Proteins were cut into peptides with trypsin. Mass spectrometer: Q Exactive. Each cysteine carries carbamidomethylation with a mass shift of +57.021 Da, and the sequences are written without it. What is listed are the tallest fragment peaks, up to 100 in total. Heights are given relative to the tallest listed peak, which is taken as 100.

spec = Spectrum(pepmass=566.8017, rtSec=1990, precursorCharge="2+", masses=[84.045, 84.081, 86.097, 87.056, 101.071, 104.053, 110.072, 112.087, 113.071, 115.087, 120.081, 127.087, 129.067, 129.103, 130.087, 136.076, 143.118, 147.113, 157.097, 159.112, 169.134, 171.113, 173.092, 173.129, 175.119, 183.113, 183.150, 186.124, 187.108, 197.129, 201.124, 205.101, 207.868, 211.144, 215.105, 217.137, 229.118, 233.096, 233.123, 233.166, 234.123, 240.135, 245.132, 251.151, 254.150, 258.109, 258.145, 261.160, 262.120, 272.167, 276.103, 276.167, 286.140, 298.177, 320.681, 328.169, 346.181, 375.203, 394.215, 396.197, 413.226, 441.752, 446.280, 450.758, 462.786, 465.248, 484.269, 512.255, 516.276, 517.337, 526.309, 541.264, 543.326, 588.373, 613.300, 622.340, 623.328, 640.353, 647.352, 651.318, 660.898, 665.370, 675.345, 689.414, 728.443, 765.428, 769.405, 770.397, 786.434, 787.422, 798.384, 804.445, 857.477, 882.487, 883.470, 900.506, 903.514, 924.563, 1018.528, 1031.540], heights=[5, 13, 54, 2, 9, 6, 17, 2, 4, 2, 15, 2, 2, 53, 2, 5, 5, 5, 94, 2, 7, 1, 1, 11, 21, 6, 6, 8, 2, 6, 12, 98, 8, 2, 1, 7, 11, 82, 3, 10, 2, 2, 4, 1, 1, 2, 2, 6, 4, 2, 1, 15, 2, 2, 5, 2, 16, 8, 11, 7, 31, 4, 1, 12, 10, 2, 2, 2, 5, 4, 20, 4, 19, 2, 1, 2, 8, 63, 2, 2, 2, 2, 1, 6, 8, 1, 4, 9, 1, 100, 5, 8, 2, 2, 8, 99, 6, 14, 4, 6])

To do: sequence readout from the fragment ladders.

The precursor has m/z 566.8017 and charge 2+, which gives a neutral mass of 1131.589 Da.

y ladder, starting at 19.018 for water plus a proton, read from the C-terminus:
y1 175.119: +156.101 = R
y2 276.167: +101.048 = T
y3 413.226: +137.059 = H
y4 526.309: +113.083 = L/I
y5 640.353: +114.044 = N
y6 787.422: +147.069 = F
y7 900.506: +113.084 = L/I
y8 1031.540: +131.034 = M
From the last y ion up to MH+: 101.06 = T

b series, reading in from the N-terminus, initial value a proton (1.007):
b2 233.096: +232.089 = a gap, perhaps M + T
b3 346.181: +113.085 = L/I

Sequence matched: TMLFNIHTR (theoretical mass 1131.586 Da). Telling L from I takes more than these masses.

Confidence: secure, 99%
Ion assignments: 787.422: y6; 900.506: y7; 205.101: a2; 233.096: b2; 640.353: y5; 86.097: immonium L/I; 413.226: y3; 175.119: y1; 526.309: y4; 110.072: immonium H; 346.181: b3; 120.081: immonium F; 276.167: y2; 450.758: y7²⁺; 394.215: y6²⁺; 233.166: int(LF-CO); 770.397: y6-NH3; 623.328: y5-NH3; 375.203: int(LFN); 396.197: y3-NH3; 217.137: int(ML-CO); 1031.540: y8; 261.160: int(LF); 104.053: immonium M; 320.681: y5²⁺; 516.276: y8²⁺; 262.120: int(FN); 769.405: y6-H2O; 245.132: int(ML); 441.752: y7-H2O²⁺; 87.056: immonium N; 622.340: y5-H2O; 328.169: b3-H2O; 112.087: immonium R-NH3; 882.487: y7-H2O; 234.123: int(FN-CO); 251.151: int(IH)